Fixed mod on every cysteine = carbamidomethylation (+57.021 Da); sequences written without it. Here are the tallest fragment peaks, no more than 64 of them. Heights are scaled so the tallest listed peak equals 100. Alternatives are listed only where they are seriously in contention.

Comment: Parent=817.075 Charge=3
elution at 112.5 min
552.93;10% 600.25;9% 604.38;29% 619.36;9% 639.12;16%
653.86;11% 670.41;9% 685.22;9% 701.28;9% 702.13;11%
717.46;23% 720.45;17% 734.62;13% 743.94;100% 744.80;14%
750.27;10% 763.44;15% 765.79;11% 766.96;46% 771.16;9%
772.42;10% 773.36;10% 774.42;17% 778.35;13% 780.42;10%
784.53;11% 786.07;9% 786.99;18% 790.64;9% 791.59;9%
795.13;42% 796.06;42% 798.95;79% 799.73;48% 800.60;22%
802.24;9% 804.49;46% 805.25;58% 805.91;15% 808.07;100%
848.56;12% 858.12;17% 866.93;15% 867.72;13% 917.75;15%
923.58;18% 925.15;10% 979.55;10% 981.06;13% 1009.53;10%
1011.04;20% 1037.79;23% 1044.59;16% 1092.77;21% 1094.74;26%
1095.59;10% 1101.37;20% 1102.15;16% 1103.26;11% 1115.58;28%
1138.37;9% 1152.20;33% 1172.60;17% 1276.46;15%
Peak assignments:
604.38,y5
717.46,y6
804.49,y7
917.75,y8
802.24,y15++
979.55,y18++
750.27,b6
552.93,b10++
766.96,b14++
866.93,b16++
923.58,b17++
981.06,b18++
1037.79,b19++
1152.20,b21++
Putative peptide: QEHPEEPGSLISDLLSLDLDNK (confidence 99%)
Calculated monoisotopic mass: 2448.2020 Da
Matched intensity: 22%
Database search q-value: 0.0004
Taxon: Saccharomyces cerevisiae
Precursor neutral mass: 2448.203 Da
Order taken from the database: Q1-P4, G8-L10, I11-L14, D20-N21

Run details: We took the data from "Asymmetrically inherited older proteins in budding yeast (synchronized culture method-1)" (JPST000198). Sample organism: Saccharomyces cerevisiae. The study looks for older proteins that are asymmetrically kept by budding yeast mother cells during division. Cells were synchronized in G1 with alpha-factor mating pheromone, then grown through one cycle while newly made proteins were labelled with a stable isotope amino acid. Mother and daughter cells were then separated and analysed in three datasets, each split into fractions. The sample: material: daughter cells; treatment: alpha-factor synchronization; time: one cell cycle after G1 release; fraction: fraction 2. Proteolysis was carried out with trypsin. Source instrument: LTQ Orbitrap. Fragment m/z values are accurate only to about 0.5.